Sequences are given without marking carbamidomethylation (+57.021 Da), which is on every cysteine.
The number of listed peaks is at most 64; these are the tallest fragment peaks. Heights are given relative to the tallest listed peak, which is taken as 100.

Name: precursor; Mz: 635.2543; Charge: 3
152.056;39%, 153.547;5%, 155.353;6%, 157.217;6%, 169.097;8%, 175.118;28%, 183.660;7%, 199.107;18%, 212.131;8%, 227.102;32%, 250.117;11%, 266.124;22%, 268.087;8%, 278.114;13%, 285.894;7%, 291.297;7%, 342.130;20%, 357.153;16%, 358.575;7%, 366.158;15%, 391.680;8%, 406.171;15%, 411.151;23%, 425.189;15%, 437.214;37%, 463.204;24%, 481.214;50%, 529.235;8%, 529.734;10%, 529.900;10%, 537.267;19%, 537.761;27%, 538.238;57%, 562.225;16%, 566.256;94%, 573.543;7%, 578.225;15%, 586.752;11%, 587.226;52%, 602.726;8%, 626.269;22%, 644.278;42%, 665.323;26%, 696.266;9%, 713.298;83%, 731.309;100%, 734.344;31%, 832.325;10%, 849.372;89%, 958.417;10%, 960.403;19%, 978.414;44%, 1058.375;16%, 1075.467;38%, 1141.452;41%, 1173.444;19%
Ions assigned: 175.118 y1, 437.214 y3, 566.256 y4, 665.323 y5, 832.325 y6, 1173.444 y9, 587.226 y9++, 266.124 b2, 481.214 b4, 644.278 b5, 731.309 b6, 366.158 b6++, 734.344 y6-H3PO4, 849.372 y7-H3PO4, 425.189 y7-H3PO4++, 978.414 y8-H3PO4, 1058.375 y8-H2O, 1075.467 y9-H3PO4, 538.238 y9-H3PO4++, 578.225 y9-H2O++, 463.204 b4-H2O, 626.269 b5-H2O, 713.298 b6-H2O, 357.153 b6-H2O++, 406.171 b7-NH3++, 1141.452 b10-H3PO4, 199.107 internal-PE-CO, 227.102 internal-PE, 342.130 internal-PED
ID: HQNTYSPEDS(ph)VEFDR (99%)
Theoretical neutral mass: 1902.7422 Da
Precursor mass error: -0.6 ppm
Matched intensity: 77%
Measured neutral mass: 1902.741 Da
Order taken from the database: H1-Q2, N3-T4, P7-D9, F13-D14

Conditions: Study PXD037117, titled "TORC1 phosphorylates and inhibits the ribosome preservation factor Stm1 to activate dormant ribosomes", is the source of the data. Organisms in this study: Saccharomyces cerevisiae and Homo sapiens. Sample details: extract: phosphopeptides (Fe(III)-IMAC enrichment). Which instrument? Orbitrap Fusion Lumos.